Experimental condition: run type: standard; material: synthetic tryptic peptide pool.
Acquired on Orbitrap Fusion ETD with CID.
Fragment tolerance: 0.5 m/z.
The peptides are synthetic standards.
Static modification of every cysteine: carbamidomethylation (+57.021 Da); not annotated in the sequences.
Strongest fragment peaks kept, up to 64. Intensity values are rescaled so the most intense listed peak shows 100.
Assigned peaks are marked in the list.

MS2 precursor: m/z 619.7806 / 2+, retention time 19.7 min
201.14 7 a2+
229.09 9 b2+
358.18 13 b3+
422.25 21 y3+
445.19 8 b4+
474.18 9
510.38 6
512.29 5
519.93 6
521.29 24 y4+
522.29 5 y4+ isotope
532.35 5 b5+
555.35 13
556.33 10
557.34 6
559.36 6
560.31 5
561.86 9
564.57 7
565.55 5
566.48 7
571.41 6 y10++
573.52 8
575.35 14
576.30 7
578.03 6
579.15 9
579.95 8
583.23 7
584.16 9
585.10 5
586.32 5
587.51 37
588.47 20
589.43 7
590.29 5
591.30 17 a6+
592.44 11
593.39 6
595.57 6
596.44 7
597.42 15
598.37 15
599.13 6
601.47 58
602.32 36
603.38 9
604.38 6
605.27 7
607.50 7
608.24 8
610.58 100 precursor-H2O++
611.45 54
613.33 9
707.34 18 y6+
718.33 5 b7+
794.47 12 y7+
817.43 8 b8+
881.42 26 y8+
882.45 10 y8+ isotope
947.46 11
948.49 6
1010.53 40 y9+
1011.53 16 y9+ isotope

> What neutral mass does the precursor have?
1237.547 Da = 2 × (m/z − 1.00728).

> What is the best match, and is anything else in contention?
PMESSSVVSCR (confidence 0.98)

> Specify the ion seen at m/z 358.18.
It is b3+ at m/z 358.18: the first 3 residues (PME), charge 1+.

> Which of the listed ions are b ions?
b2, b3, b4, b5, b7 and b8.